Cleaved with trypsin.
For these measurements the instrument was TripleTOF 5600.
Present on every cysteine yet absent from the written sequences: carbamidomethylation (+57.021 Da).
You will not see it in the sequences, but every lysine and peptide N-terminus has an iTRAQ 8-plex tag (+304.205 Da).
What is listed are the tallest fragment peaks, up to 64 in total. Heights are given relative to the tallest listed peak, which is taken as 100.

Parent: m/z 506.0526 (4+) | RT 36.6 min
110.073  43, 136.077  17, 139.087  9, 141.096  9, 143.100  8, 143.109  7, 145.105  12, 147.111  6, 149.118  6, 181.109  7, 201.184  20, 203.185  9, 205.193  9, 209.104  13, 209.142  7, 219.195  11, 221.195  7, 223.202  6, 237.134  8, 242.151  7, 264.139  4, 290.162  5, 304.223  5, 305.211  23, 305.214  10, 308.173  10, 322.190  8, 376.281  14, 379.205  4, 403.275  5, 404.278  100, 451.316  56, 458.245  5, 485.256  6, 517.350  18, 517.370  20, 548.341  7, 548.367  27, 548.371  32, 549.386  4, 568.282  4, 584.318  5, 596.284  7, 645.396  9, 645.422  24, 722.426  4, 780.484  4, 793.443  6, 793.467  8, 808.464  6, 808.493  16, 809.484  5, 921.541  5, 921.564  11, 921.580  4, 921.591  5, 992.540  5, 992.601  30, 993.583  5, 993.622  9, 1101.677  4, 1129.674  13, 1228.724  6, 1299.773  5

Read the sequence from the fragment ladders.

The precursor, m/z 506.0526 with charge state 4+, has neutral mass 2020.181 Da.

Beginning at water plus a proton (19.018), read the y ions from the C-terminus:
y1 451.316: +432.298 = K(+304.21)
y2 548.371: +97.055 = P
y4 722.426: +174.055 = perhaps S + S
y5 793.467: +71.041 = A
Delta mass, final y ion to intact peptide (MH+): 1227.72 = a gap of unknown composition

From a start of one proton (1.007), the b ions read from the N-terminal end:
b1 404.278: +403.271 = V with the terminal +304.21
b2 517.370: +113.092 = L/I
b3 645.422: +128.052 = Q
b4 808.493: +163.071 = Y
b5 921.564: +113.071 = L/I
b6 992.601: +71.037 = A
b7 1129.674: +137.073 = H
b8 1228.724: +99.050 = V
b9 1299.773: +71.049 = A

Reading, N- to C-terminus: VLQYLAHVA<174.055>PK (unresolved stretches are given as masses). I and L are not distinguished.

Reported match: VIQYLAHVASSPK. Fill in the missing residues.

174.055 Da is SS, whose residues add up to 174.064.
The whole peptide comes to 2020.193 Da, against 2020.181 measured.

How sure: almost certain
Interpreted peaks:
110.073,H immonium
136.077,Y immonium
181.109,internal AH-CO
209.104,internal AH
237.134,internal HV
242.151,internal IQ
305.211,tag ion
376.281,a1+
379.205,internal AHVA
404.278,b1+
451.316,y1+
517.370,b2+
548.371,y2+
645.422,b3+
722.426,y4+
780.484,a4+
793.467,y5+
808.493,b4+
921.564,b5+
992.601,b6+
1129.674,b7+
1228.724,b8+
1299.773,b9+